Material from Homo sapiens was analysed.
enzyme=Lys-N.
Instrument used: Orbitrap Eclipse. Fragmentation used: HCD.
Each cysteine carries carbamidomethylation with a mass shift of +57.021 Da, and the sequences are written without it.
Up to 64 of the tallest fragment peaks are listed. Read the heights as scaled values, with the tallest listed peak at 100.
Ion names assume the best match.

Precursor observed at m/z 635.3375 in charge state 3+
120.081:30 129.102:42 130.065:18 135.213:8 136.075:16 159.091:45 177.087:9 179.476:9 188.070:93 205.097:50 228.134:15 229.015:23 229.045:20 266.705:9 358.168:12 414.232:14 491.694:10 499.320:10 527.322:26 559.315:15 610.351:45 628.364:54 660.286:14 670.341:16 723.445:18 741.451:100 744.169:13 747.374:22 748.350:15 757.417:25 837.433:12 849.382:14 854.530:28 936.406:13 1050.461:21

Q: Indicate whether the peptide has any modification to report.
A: No, nothing to report.

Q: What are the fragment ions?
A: immonium W (159.091), y1 (205.097), int. LN (228.134), int. NKD (358.168), b4 (414.232), a5 (499.320), b5 (527.322), b6-H2O (610.351), b6 (628.364), b7-H2O (723.445), b7 (741.451), y5 (748.350), b14^2 (757.417), y6 (849.382), b8 (854.530), y7 (936.406), y8 (1050.461)

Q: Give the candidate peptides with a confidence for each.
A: KGDILTLLNSTNKDWW
ID confidence: high

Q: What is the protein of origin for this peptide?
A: Spectrin alpha chain, non-erythrocytic 1 (SPTAN1, Q13813), residues 990 to 1005.

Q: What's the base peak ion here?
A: That's b7 at m/z 741.451, in other words the first 7 residues (KGDILTL), charge 1+.